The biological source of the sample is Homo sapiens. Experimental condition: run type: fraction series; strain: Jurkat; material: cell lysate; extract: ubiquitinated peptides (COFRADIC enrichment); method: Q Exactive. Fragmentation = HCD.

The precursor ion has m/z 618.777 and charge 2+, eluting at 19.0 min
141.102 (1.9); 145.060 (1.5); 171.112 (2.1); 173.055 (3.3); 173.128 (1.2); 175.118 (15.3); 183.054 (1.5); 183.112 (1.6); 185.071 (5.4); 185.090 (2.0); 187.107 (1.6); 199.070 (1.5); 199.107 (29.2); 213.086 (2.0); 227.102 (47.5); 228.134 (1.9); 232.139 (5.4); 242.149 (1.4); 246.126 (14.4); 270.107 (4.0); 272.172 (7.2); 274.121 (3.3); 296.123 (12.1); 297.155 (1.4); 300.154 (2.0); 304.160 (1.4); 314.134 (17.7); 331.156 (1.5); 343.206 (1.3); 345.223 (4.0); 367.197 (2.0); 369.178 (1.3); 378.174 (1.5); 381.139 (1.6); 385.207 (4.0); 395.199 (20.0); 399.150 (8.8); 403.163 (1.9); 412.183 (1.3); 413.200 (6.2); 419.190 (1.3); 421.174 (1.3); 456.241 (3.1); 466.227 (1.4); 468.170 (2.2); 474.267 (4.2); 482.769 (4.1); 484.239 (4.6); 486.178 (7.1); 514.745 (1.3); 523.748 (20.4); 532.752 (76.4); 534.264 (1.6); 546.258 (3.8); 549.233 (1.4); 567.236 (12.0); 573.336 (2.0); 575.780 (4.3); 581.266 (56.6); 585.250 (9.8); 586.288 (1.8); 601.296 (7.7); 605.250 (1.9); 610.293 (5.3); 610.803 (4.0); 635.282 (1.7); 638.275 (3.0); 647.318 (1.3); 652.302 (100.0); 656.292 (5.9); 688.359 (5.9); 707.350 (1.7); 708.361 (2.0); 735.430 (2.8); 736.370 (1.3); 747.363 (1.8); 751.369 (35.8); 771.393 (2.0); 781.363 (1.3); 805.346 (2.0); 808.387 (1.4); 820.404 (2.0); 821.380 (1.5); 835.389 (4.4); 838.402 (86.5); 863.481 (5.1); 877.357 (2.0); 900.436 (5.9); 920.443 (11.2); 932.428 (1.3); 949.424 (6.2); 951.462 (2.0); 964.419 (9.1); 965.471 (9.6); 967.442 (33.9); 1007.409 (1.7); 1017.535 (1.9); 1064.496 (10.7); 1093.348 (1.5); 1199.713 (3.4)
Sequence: GDPESVAGEYGR, probability 99%
Intensity explained: 77% | Bonds covered: 9 of 11 | From protein: Eukaryotic translation initiation factor 3 subunit L (EIF3L, Q9Y262) | Residues: 251-262 | Protein's organism: Homo sapiens
Assignments: 145.060 a2, 171.112 int. VA, 173.055 b2, 175.118 y1, 185.090 int. DP-CO, 187.107 int. SV, 199.107 int. PE-CO, 213.086 int. DP, 227.102 int. PE, 228.134 int. VAG, 232.139 y2, 270.107 b3, 296.123 int. PES-H2O, 314.134 int. PES, 378.174 y3-NH3, 381.139 b4-H2O, 395.199 y3, 399.150 b4, 413.200 int. PESV, 468.170 b5-H2O, 484.239 int. PESVA, 486.178 b5, 523.748 y10-H2O++, 532.752 y10++, 567.236 b6-H2O, 581.266 y5, 585.250 b6, 638.275 b7-H2O, 652.302 y6, 656.292 b7, 751.369 y7, 821.380 y8-NH3, 838.402 y8, 949.424 y9-H2O, 967.442 y9, 1064.496 y10